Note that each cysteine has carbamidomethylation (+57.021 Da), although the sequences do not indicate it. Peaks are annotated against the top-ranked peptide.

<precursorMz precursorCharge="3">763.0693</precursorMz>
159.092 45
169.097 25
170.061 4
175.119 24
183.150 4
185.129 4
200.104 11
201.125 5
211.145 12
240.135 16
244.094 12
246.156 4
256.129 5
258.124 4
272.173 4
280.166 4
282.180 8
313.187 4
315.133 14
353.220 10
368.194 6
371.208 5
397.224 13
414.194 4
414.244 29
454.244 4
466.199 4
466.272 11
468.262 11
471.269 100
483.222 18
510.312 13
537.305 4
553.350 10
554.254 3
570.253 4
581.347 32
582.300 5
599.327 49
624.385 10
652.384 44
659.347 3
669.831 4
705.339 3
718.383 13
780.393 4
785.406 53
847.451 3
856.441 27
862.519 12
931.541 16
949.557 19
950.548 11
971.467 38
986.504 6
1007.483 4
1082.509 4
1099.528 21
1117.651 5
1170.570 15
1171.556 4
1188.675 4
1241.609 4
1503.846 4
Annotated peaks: 159.09: imm. W; 169.10: b2; 175.12: y1; 183.15: int(PL-CO); 185.13: int(LA); 200.10: int(AQ); 201.13: int(IS); 211.15: int(PL); 240.14: int(PAA); 244.09: int(QD); 246.16: y2; 256.13: int(SPA); 258.12: int(AW); 282.18: b3; 315.13: int(AQD); 368.19: int(PAAQ); 371.21: int(WLA); 397.22: y4-NH3; 414.24: y4; 454.24: y5-NH3; 468.26: b4; 471.27: y5; 483.22: int(PAAQD); 510.31: int(PLWL); 537.31: int(PISPAA); 553.35: a5; 554.25: int(PAAQDA); 581.35: b5; 582.30: y6-NH3; 599.33: y6; 624.39: a6; 652.38: b6; 669.83: y13++; 785.41: y7; 856.44: y8; 862.52: b8; 931.54: b9-H2O; 949.56: b9; 971.47: y9; 1082.51: y10-NH3; 1099.53: y10; 1117.65: b11; 1170.57: y11; 1188.68: b12; 1241.61: y12
Interpretation: APLWLAPISPAAQDAWQGPAAR, 99%
Mods: none
Calculated monoisotopic mass: 2286.1909 Da
Error: -2.1 ppm
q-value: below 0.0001
Source protein: Putative uroporphyrinogen-III synthase (Pden_1997, A1B3J5)

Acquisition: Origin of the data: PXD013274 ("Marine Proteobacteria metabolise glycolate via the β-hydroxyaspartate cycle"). Sample origin: Paracoccus denitrificans PD1222. The study asks how marine Proteobacteria assimilate glyoxylate derived from glycolate, and proposes the β-hydroxyaspartate cycle. The proteome of Paracoccus denitrificans grown on glycolate was compared with growth on succinate, with four replicate cultures per carbon source. enzyme=trypsin. Mass spectrometer: Q Exactive.